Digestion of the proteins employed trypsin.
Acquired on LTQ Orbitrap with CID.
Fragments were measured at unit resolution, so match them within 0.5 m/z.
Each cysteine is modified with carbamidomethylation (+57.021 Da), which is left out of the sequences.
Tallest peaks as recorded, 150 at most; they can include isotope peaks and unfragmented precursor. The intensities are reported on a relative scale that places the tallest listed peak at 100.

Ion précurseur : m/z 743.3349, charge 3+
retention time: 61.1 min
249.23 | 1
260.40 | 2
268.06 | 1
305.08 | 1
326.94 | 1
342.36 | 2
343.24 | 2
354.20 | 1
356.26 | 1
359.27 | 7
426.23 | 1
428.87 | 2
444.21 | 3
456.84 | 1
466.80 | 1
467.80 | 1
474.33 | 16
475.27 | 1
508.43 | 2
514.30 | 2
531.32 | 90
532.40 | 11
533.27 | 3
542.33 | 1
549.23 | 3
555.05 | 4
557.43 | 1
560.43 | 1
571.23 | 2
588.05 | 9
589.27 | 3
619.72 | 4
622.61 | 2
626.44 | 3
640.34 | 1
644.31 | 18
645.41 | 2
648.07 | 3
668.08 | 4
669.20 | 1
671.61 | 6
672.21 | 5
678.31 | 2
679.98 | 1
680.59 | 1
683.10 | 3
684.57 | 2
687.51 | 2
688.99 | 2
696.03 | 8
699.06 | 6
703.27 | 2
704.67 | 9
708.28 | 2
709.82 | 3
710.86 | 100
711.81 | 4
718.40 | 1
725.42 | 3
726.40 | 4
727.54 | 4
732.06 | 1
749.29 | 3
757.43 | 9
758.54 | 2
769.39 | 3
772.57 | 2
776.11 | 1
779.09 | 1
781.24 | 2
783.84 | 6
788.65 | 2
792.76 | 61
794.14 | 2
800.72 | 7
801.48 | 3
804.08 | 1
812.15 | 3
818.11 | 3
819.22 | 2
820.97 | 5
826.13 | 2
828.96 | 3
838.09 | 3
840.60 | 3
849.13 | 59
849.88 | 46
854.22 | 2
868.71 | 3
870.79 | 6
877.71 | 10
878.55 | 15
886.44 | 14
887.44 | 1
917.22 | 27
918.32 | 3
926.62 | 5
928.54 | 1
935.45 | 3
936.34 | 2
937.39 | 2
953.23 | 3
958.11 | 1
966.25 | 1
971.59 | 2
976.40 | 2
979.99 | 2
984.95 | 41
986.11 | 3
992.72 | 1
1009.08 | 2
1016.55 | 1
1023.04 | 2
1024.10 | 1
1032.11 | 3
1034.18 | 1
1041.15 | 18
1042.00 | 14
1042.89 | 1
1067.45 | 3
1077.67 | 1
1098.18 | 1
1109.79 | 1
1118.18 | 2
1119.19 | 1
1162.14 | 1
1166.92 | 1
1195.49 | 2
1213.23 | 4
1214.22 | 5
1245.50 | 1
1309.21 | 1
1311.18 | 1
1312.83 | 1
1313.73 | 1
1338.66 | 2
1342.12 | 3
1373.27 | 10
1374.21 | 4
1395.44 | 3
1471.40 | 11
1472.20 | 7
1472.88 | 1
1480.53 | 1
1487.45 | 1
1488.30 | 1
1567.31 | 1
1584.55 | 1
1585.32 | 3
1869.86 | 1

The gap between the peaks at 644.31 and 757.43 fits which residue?
Taking the difference yields 113.12, in agreement with leucine or isoleucine (L/I), residue mass 113.08.

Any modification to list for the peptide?
Yes. Modification list: phosphorylation on S9.

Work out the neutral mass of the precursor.
From (m/z − 1.00728) × 3 we get 2226.983 Da.

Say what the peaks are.
359.27 y3 +VLK, 474.33 y4 +D, 531.32 y5 +G, 644.31 y6 +L, 757.43 y7 +L, 886.44 y8 +E, 820.97 y14 2+, 588.05 b5, 703.27 b6 +D, 818.11 b7 +D, 917.22 b8 +V, 1213.23 b10 +S[+79.9663]E, 1471.40 b12 +EE, 792.76 b13 2+ +L, 849.13 b14 2+ +L, 877.71 b15 2+ +G, 984.95 b17 2+ +DV, 1041.15 b18 2+ +L, 622.61 b11-H3PO4 2+, 1373.27 b12-H3PO4, 828.96 b15-H3PO4 2+, 710.86 p-H3PO4 3+, 475.27 y4 isotope, 532.40 y5 isotope, 645.41 y6 isotope, 758.54 y7 isotope, 819.22 b7 isotope, 887.44 y8 isotope, 918.32 b8 isotope, 1374.21 b12-H3PO4 isotope, 1472.20 b12 isotope

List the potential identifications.
PEDFVDDVS[+79.9663]EEELLGDVLK
Reliability: almost certain, 99%
Other possibilities: n/a

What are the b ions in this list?
b5, b6, b7, b8, b10, b12, b13, b14, b15, b17 and b18.